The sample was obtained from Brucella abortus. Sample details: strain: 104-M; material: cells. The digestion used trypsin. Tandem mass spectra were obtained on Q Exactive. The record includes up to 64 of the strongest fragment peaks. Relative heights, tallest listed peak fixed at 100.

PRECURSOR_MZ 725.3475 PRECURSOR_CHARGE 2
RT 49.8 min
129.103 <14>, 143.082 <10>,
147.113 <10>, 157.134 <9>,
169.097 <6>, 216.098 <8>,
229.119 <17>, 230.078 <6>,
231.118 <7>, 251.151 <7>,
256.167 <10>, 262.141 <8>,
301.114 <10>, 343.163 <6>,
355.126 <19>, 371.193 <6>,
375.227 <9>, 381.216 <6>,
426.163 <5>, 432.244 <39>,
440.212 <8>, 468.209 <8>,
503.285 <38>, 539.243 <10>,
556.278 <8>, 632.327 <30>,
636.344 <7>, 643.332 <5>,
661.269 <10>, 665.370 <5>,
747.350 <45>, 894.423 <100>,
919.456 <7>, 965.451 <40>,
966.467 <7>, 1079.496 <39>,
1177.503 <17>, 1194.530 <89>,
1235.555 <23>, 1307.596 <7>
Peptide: AAIDNAFDEAGLDK
How sure: 99%
Elemental formula: C62H96N16O24 | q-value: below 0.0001 | Source protein: ATPase BadF/BadG/BcrA/BcrD type domain-containing protein (BruAb2_0708, Q577S0) | Residues: 50-63 | Organism: Brucella abortus | Precursor neutral mass: 1448.680 Da
Peaks accounted for: y(1)-H2O = 129.103, b(2) = 143.082, y(1) = 147.113, int(ID) = 229.119, int(DN) = 230.078, b(3) = 256.167, y(2) = 262.141, int(DNA) = 301.114, int(IDN) = 343.163, b(4) = 371.193, y(3) = 375.227, y(4) = 432.244, b(5)-NH3 = 468.209, y(5) = 503.285, b(6)-NH3 = 539.243, b(6) = 556.278, y(6) = 632.327, y(7) = 747.350, y(8) = 894.423, y(9) = 965.451, y(10) = 1079.496, y(11)-NH3 = 1177.503, y(11) = 1194.530, y(12) = 1307.596